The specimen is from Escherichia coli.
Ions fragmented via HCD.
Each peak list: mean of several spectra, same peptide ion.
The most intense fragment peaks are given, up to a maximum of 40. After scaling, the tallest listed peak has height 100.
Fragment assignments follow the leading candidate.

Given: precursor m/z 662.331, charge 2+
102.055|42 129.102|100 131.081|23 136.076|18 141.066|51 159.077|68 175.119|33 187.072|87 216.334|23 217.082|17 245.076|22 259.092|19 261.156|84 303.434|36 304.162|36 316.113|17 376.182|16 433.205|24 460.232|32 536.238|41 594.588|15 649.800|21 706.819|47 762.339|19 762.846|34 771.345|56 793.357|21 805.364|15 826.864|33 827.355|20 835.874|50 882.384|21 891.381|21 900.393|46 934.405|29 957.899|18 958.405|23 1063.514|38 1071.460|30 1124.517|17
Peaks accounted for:
* 261.156 = y2
* 376.182 = y3
* 882.384 = y7
* 1124.517 = y9
* 1063.514 = b9
* 129.102 = y1-H2O
* 102.055 = imm E
* 136.076 = imm Y
Candidate peptides:
1. KALEYQQSN(deam)NK: 90%
Chemical formula: C56H90N16O21
Explained intensity: 25%